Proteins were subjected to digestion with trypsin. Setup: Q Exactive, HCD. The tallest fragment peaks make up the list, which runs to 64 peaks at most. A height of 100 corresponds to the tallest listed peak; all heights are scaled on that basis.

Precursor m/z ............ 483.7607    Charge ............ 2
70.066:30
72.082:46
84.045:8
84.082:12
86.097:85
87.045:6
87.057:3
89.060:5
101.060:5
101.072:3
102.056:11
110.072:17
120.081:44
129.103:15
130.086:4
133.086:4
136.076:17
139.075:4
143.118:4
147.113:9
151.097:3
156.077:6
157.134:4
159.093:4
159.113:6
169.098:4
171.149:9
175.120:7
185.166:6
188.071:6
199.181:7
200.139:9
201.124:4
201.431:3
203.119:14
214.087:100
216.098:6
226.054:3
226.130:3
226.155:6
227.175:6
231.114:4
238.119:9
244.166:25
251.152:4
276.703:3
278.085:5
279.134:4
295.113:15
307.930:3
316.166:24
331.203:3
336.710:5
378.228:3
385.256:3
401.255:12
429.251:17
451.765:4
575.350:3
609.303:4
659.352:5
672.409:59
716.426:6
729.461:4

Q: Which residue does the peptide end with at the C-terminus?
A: It is lysine (K).

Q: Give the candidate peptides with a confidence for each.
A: FM[Oxidation]PAFLPK [very high]

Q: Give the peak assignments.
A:
147.113,y1
244.166,y2
575.350,y5
672.409,y6
336.710,y6(2+)
295.113,b2
129.103,y1-18
130.086,y1-17
226.155,y2-18
231.114,b2-64
659.352,b6-64
451.765,prec-64(2+)
316.166,PAF internal
429.251,PAFL internal
70.066,Imm-P
84.082,Imm-K-17
86.097,Imm-L/I
120.081,Imm-F

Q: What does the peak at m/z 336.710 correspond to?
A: The ion at m/z 336.710 is y6(2+), corresponding to the last 6 residues (PAFLPK), charge 2+.